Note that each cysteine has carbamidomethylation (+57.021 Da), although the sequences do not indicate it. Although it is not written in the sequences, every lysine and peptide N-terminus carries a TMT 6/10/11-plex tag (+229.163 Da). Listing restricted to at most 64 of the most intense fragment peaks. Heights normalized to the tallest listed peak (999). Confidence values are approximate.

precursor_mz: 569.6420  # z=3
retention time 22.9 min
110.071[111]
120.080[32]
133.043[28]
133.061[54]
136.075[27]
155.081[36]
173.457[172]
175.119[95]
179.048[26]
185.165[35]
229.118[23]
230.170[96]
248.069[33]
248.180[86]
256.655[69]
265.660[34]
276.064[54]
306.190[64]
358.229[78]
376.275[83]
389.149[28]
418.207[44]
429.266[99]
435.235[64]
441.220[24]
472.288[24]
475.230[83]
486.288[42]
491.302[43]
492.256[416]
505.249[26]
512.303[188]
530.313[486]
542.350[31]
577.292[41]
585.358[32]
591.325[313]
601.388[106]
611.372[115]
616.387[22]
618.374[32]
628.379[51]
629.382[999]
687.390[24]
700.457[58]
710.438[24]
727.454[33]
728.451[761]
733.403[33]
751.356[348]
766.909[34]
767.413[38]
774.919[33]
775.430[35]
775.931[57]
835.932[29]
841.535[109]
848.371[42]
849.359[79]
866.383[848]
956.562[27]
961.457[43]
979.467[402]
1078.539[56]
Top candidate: QATVVLN[+0.9840]CVGPYR (0.99)
Modified residues: deamidation on N7
Mass error: +1.0 ppm
Explained intensity: 80%
Bond coverage: 11 of 12
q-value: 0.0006
Organism: Homo sapiens
Observed mass: 1705.904 Da
Order not shown by the fragments: P11-Y12
Marked peaks:
133.04 → imm C(cam)
136.08 → imm Y
155.08 → internal GP
175.12 → y1
229.12 → internal LN[+0.9840]
230.17 → cleaved tag
248.07 → internal N[+0.9840]C-CO
276.06 → internal N[+0.9840]C
358.23 → b1
389.15 → internal LN[+0.9840]C
418.21 → y3-NH3
429.27 → b2
435.24 → y3
475.23 → y4-NH3
492.26 → y4
512.30 → b3-H2O
530.31 → b3
591.33 → y5
601.39 → a4
611.37 → b4-H2O
629.38 → b4
700.46 → a5
710.44 → b5-H2O
728.45 → b5
751.36 → y6
841.54 → b6
849.36 → y7-NH3
866.38 → y7
956.56 → b7
979.47 → y8
1078.54 → y9

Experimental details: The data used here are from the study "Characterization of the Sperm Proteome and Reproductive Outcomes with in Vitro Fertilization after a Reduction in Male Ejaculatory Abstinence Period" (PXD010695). This sample is of Homo sapiens origin. The study asks why semen from a short ejaculatory abstinence gives better sperm quality and IVF outcomes. Normal men gave a semen sample after 3–7 days of abstinence and a second one after 1–3 hours, and sperm proteomes and protein lysine modifications were compared between the two abstinence periods. Sample details: material: sperm from semen; clinical group: normal. For digestion, trypsin was used. Note that the data were acquired on Orbitrap Fusion with HCD fragmentation.